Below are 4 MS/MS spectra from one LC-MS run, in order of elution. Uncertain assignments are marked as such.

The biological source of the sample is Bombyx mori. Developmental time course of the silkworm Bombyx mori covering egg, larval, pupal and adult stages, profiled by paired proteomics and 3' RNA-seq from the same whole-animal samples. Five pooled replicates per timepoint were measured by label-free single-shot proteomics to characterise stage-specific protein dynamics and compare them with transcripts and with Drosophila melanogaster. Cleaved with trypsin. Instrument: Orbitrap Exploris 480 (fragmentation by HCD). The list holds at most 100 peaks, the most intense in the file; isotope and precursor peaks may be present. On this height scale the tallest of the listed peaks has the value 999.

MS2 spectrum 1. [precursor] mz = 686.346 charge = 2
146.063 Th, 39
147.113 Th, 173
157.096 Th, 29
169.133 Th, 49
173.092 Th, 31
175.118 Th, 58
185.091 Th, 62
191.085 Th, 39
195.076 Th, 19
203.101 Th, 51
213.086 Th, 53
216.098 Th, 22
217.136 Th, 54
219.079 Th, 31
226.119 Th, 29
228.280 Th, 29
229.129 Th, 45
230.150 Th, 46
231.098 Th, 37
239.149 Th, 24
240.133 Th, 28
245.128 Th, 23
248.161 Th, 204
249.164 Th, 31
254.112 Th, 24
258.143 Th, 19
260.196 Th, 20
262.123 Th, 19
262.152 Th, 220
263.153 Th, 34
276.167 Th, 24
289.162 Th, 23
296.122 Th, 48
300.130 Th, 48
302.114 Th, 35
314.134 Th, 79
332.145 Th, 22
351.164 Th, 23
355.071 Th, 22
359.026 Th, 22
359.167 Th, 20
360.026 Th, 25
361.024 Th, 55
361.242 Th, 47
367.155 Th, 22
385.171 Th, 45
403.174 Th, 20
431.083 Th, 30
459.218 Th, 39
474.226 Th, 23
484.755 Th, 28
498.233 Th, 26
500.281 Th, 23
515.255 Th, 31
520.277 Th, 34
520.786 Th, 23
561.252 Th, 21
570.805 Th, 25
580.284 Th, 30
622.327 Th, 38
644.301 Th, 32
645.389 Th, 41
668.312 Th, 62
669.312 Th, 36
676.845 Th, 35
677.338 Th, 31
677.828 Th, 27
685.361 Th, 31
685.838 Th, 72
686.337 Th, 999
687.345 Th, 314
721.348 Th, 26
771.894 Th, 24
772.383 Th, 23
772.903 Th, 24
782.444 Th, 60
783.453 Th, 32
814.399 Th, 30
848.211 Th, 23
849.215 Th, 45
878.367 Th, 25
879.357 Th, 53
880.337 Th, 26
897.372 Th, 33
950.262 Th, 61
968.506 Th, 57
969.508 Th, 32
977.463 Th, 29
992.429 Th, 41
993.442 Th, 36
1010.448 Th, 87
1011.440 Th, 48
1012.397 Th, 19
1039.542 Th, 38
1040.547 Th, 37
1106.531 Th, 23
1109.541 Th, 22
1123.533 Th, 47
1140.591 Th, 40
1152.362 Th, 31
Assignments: 147.11 is y1 +K | 248.16 is y2 +T | 361.24 is y3 +I | 645.39 is y6 +GNI | 782.44 is y7 +H | 968.51 is y9 +AD | 484.76 is y9++ | 1039.54 is y10 +A | 520.28 is y10++ | 1140.59 is y11 +T | 570.81 is y11++ | 231.10 is b2 +ET | 332.15 is b3 +T | 403.17 is b4 +A | 474.23 is b5 +A | 897.37 is b9 | 1010.45 is b10 +I | 1123.53 is b11 +I | 230.15 is y2-H2O | 213.09 is b2-H2O | 314.13 is b3-H2O | 385.17 is b4-H2O | 879.36 is b9-H2O | 880.34 is b9-NH3 | 992.43 is b10-H2O | 1106.53 is b11-NH3 | 203.10 is a2 | 676.85 is p-H2O++ | 677.34 is p-NH3++ | 249.16 is y2 isotope | 783.45 is y7 isotope | 969.51 is y9 isotope | 1040.55 is y10 isotope
Best candidate: ETTAADHGNIITK isolated at M+1
Match probability: 90%
Share of listed intensity explained: 31%

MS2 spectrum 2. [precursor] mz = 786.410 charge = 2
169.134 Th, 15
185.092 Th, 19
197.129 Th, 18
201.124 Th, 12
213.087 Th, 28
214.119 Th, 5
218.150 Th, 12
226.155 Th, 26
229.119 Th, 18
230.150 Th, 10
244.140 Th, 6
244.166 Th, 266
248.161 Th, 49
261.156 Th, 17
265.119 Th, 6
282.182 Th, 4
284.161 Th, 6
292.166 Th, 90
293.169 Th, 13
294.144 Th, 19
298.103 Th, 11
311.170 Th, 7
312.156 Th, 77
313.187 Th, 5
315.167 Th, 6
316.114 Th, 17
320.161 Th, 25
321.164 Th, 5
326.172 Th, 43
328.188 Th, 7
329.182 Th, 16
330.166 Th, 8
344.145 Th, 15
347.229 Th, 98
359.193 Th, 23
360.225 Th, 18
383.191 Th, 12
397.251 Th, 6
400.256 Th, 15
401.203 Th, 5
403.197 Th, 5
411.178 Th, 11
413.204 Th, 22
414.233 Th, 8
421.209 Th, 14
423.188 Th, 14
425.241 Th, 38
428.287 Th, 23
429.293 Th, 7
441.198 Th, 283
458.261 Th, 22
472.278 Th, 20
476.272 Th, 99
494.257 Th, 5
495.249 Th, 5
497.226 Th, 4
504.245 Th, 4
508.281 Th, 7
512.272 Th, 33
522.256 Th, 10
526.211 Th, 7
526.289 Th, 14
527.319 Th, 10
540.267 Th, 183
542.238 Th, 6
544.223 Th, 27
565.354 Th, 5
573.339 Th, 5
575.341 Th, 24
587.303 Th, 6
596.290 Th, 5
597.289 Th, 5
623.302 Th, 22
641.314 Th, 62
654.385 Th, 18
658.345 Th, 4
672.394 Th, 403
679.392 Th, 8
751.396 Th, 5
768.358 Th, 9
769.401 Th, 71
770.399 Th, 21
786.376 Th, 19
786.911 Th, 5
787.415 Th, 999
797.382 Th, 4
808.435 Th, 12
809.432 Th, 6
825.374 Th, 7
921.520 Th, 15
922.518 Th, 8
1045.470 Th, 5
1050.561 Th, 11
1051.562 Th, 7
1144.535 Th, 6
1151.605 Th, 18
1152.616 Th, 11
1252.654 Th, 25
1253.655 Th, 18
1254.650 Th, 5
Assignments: 218.15 is y2 +AK | 428.29 is y4 +PL | 565.35 is y5 +H | 679.39 is y6 +N | 808.44 is y7 +E | 921.52 is y8 +L | 1050.56 is y9 +E | 1151.61 is y10 +T | 1252.65 is y11 +T | 320.16 is b2 +K(+27.99)Y | 421.21 is b3 +T | 522.26 is b4 +T | 504.25 is b8++ | 1144.54 is b9 +H | 201.12 is y2-NH3 | 403.20 is b3-H2O | 292.17 is a2 | 293.17 is a2 isotope | 321.16 is b2 isotope | 429.29 is y4 isotope | 809.43 is y7 isotope | 922.52 is y8 isotope | 1051.56 is y9 isotope | 1152.62 is y10 isotope | 1253.66 is y11 isotope | 1254.65 is y11 2nd isotope
Best candidate: K(+27.99)YTTELENHPLAK
Match probability: 40%
Other candidates: another sequence or form - 60%

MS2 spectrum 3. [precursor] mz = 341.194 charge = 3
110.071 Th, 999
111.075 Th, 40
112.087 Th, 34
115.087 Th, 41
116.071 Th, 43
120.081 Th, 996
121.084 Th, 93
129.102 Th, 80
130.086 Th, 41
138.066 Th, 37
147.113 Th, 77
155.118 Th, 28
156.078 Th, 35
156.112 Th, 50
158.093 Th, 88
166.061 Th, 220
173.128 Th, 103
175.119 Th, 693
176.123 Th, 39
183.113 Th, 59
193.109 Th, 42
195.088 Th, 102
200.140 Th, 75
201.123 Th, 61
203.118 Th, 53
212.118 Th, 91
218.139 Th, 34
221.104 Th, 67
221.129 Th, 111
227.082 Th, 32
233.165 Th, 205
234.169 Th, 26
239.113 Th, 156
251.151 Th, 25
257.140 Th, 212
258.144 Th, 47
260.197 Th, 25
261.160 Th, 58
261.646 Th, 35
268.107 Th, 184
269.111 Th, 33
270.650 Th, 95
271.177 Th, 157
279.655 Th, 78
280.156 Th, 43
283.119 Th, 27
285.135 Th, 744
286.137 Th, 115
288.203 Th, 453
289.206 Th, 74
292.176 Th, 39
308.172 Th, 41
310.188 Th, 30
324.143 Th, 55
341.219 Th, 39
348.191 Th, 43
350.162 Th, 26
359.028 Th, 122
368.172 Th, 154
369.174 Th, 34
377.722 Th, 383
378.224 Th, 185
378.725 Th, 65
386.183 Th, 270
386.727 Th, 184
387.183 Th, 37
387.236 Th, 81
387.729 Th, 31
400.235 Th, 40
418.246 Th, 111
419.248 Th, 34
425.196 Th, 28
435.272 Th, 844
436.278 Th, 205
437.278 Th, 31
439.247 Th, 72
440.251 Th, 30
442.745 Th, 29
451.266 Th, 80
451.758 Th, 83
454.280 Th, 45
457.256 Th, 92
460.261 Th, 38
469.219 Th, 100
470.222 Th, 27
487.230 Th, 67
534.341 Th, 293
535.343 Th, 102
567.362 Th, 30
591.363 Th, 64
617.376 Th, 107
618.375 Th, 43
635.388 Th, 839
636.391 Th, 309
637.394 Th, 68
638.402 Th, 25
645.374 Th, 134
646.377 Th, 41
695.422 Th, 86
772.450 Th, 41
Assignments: 175.12 is y1 +R | 288.20 is y2 +I | 435.27 is y3 +F | 218.14 is y3++ | 534.34 is y4 +V | 635.39 is y5 +T | 772.45 is y6 +H | 386.73 is y6++ | 460.26 is y7++ +F | 386.18 is b3 +TFH | 487.23 is b4 +T | 158.09 is y1-NH3 | 271.18 is y2-NH3 | 418.25 is y3-NH3 | 617.38 is y5-H2O | 377.72 is y6-H2O++ | 368.17 is b3-H2O | 469.22 is b4-H2O | 221.13 is a2 | 173.13 is int TV-CO | 183.11 is int TV-H2O | 201.12 is int TV | 221.10 is int HT-H2O | 233.17 is int FI-CO | 239.11 is int HT | 257.14 is int FH-CO | 261.16 is int FI | 285.14 is int FH | 348.19 is int TVF | 110.07 is imm H | 112.09 is imm R-NH3 | 120.08 is imm F | 111.08 is imm H isotope | 121.08 is imm F isotope | 176.12 is y1 isotope | 234.17 is int FI-CO isotope | 258.14 is int FH-CO isotope | 286.14 is int FH isotope | 289.21 is y2 isotope | 369.17 is b3-H2O isotope | 378.22 is y6-H2O++ isotope | 378.73 is y6-H2O++ 2nd isotope | 387.18 is b3 isotope | 419.25 is y3-NH3 isotope | 436.28 is y3 isotope | 437.28 is y3 2nd isotope | 470.22 is b4-H2O isotope | 535.34 is y4 isotope | 618.38 is y5-H2O isotope | 636.39 is y5 isotope | 637.39 is y5 2nd isotope | 638.40 is y5 3rd isotope
Best candidate: TFHTVFIR isolated at M+1
Match probability: 99%
Share of listed intensity explained: 78%

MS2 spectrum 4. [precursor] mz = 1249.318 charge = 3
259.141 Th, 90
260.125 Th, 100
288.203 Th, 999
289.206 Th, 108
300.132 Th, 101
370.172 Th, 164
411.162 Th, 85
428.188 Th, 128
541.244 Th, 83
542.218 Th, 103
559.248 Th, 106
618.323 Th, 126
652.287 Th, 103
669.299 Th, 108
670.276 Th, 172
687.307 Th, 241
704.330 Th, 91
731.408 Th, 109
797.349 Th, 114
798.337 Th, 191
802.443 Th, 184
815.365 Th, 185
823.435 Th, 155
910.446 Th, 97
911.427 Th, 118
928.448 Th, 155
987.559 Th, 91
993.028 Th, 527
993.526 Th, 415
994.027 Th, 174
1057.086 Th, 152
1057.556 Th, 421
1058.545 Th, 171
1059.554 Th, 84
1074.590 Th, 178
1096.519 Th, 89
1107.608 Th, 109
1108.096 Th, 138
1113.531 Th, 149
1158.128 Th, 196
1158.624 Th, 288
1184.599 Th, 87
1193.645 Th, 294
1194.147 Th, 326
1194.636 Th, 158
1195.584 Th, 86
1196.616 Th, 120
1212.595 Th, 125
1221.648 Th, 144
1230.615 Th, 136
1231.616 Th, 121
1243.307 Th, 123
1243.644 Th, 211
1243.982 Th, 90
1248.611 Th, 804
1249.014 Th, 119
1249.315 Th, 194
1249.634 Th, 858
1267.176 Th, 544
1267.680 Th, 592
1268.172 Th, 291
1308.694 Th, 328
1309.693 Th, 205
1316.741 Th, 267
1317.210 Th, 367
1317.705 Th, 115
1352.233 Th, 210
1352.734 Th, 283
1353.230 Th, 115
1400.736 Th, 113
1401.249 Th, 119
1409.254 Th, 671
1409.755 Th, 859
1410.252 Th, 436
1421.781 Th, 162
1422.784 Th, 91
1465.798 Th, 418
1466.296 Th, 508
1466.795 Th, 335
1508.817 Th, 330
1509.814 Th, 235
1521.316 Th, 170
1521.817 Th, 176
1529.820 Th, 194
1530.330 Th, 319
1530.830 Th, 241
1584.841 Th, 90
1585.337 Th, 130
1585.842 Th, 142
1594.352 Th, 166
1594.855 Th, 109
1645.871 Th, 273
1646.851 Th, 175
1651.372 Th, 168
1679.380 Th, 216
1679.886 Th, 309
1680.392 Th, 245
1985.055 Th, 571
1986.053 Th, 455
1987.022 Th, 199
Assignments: 288.20 is y2 +LR | 618.32 is y5 +QSD | 731.41 is y6 +L | 802.44 is y7 +A | 1646.85 is y14 | 1057.56 is y18++ | 1108.10 is y19++ +T | 1317.21 is y23++ | 1594.35 is y28++ | 1651.37 is y29++ +N | 1196.62 is y32+++ +TQG | 260.13 is b3 +SAT | 559.25 is b6 +QGN | 687.31 is b7 +Q | 815.37 is b8 +Q | 928.45 is b9 +I | 1113.53 is b11 +NA | 1212.60 is b12 +V | 1987.02 is b19 | 1058.55 is y9-NH3 | 1308.69 is y23-NH3++ | 1400.74 is y25-H2O++ | 1521.32 is y27-H2O++ | 370.17 is b4-H2O | 541.24 is b6-H2O | 542.22 is b6-NH3 | 669.30 is b7-H2O | 670.28 is b7-NH3 | 797.35 is b8-H2O | 798.34 is b8-NH3 | 910.45 is b9-H2O | 911.43 is b9-NH3 | 1096.52 is b11-NH3 | 1195.58 is b12-NH3 | 1184.60 is a12 | 1243.31 is p-H2O+++ | 1249.32 is p+++ | 300.13 is int QGN | 428.19 is int QGNQ | 289.21 is y2 isotope | 1059.55 is y9-NH3 isotope | 1243.64 is p-H2O+++ isotope | 1243.98 is p-H2O+++ 2nd isotope | 1317.71 is y23++ isotope | 1401.25 is y25-H2O++ isotope | 1521.82 is y27-H2O++ isotope | 1594.86 is y28++ isotope
Best candidate: SATQGNQQINAVFATTKPEIHSLSFSK(+58.01)ALQSDLR
Match probability: 35%
Other candidates: another sequence or form - 65%